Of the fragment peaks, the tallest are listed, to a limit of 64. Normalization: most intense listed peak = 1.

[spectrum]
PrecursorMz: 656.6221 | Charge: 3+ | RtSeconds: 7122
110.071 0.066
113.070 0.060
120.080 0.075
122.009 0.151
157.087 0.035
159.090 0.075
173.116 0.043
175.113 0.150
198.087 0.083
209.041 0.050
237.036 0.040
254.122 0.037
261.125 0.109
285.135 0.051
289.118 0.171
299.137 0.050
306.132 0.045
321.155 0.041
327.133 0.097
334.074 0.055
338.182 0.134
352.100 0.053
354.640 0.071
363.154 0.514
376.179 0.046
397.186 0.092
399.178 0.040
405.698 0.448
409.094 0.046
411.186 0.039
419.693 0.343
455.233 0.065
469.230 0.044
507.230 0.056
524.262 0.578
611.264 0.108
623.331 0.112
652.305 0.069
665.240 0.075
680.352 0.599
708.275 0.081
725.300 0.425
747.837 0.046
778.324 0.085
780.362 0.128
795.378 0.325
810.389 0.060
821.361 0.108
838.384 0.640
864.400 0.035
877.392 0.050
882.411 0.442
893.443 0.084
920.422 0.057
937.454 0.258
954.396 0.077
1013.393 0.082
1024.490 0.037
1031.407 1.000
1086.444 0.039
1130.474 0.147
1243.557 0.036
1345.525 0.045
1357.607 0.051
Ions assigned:
  110.071 Imm-H
  113.070 a1
  120.080 Imm-F
  159.090 Imm-W
  198.087 b2
  209.041 int C[Methylthio]S-CO
  237.036 int C[Methylthio]S
  254.122 y3-NH3++
  285.135 int FH
  299.137 a3
  306.132 b5++
  321.155 y2-NH3
  327.133 b3
  338.182 y2
  354.640 b6-NH3++
  363.154 b6++
  399.178 int FHN
  411.186 b7-NH3++
  419.693 b7++
  469.230 b8++
  507.230 y3-NH3
  524.262 y3
  623.331 y4
  680.352 y5
  708.275 b6-NH3
  725.300 b6
  747.837 y12++
  795.378 y6
  810.389 a7
  821.361 y13++
  838.384 b7
  864.400 y7-H2O
  882.411 y7
  920.422 b8-NH3
  937.454 b8
  1013.393 y8-H2O
  1031.407 y8
  1086.444 b9
  1130.474 y9
  1243.557 y10
  1345.525 b12
  1357.607 y11
Candidates: {"[Delta:H(2)C(2)]-NGEFHNLVC[Methylthio]SDGVWYR": "70%", "none of these": "30%"}

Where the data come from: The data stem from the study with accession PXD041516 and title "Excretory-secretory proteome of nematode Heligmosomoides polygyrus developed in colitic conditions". The sample originates from Heligmosomoides polygyrus bakeri. Peptides were produced with trypsin as the protease. The mass spectrometer was LTQ Orbitrap Elite.